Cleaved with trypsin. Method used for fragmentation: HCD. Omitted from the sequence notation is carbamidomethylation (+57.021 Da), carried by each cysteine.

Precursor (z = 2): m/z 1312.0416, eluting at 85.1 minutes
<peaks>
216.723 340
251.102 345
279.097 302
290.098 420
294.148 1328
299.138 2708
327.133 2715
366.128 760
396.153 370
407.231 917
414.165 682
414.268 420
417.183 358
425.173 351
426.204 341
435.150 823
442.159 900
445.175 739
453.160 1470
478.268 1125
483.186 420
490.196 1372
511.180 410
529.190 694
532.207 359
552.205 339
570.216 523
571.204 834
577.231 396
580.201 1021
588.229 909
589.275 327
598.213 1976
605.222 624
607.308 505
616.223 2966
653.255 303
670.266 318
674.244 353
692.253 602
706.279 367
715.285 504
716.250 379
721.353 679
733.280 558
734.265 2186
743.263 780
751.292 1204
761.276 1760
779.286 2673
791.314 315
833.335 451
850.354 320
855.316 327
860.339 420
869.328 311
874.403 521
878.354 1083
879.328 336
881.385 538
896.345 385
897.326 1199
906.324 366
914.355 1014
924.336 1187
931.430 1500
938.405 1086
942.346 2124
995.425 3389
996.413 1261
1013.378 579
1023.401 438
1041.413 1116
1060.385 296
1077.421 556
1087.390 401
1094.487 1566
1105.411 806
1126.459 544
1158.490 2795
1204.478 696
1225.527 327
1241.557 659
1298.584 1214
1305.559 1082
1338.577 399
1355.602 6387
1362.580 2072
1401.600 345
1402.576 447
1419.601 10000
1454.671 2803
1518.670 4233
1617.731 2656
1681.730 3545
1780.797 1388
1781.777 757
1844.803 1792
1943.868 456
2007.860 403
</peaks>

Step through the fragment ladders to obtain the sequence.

The precursor m/z of 1312.0416 at charge 2+ translates to a neutral mass of 2622.069 Da.

The y-ion series, read from the C-terminus, with a start of 19.018 (water plus a proton):
y2 294.148: +275.130 = a gap that may be F + Q, or K + M(+15.99) (this step gives no order)
y3 407.231: +113.083 = L/I
y4 478.268: +71.037 = A
y5 607.308: +129.040 = E
y6 721.353: +114.045 = N
y7 881.385: +160.032 = C(+57.02)
y8 938.405: +57.020 = G
y9 995.425: +57.020 = G
y10 1158.490: +163.065 = Y
y11 1305.559: +147.069 = F
y12 1362.580: +57.021 = G
y13 1419.601: +57.021 = G
y14 1518.670: +99.069 = V
y15 1681.730: +163.060 = Y
y16 1844.803: +163.073 = Y
y17 2007.860: +163.057 = Y
Gap between the last y ion and the whole peptide (MH+): 615.22 = an open gap

b series read N-terminus first; origin at a proton (1.007):
b2 327.133: +326.126 = possibly Y + Y
b3 414.165: +87.032 = S
b5 616.223: +202.058 = a gap that may be A + M, or D + S (this step gives no order)
b6 779.286: +163.063 = Y
b7 942.346: +163.060 = Y
b8 1105.411: +163.065 = Y
b9 1204.478: +99.067 = V

That gives [326.126 Da]S[202.058 Da]YYYVGGFYGGCNEAL[275.130 Da]; these steps do not settle the rest. Each L may be isoleucine.

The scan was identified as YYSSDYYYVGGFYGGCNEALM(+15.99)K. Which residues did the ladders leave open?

YY weighs 326.127, for the gap of 326.126.
SD weighs 202.059, for the gap of 202.058.
M(+15.99)K weighs 275.130, for the gap of 275.130.
The peptide's calculated mass is 2622.072 Da.

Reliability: 99%
Explained peaks: {"int. YS": 251.102, "int. DY": 279.097, "int. SSD": 290.098, "y2+": 294.148, "a2+": 299.138, "b2+": 327.133, "int. SDY": 366.128, "b3-H2O+": 396.153, "y3+": 407.231, "b3+": 414.165, "y4-CH4SO+": 414.268, "int. YYV": 426.204, "int. DYY": 442.159, "int. YSSD": 453.160, "y4+": 478.268, "b4-H2O+": 483.186, "int. YYY": 490.196, "int. SDYY": 529.190, "a5+": 588.229, "b5-H2O+": 598.213, "int. DYYY": 605.222, "y5+": 607.308, "b5+": 616.223, "y6+": 721.353, "a6+": 751.292, "b6-H2O+": 761.276, "b6+": 779.286, "y8-CH4SO+": 874.403, "y7+": 881.385, "a7+": 914.355, "b7-H2O+": 924.336, "y9-CH4SO+": 931.430, "y8+": 938.405, "b7+": 942.346, "y9+": 995.425, "a8+": 1077.421, "y10-CH4SO+": 1094.487, "b8+": 1105.411, "y10+": 1158.490, "b9+": 1204.478, "y11-CH4SO+": 1241.557, "y12-CH4SO+": 1298.584, "y11+": 1305.559, "y13-CH4SO+": 1355.602, "y12+": 1362.580, "y13-H2O+": 1401.600, "y13-NH3+": 1402.576, "y13+": 1419.601, "y14-CH4SO+": 1454.671, "y14+": 1518.670, "y15-CH4SO+": 1617.731, "y15+": 1681.730, "y16-CH4SO+": 1780.797, "y16+": 1844.803, "y17-CH4SO+": 1943.868, "y17+": 2007.860}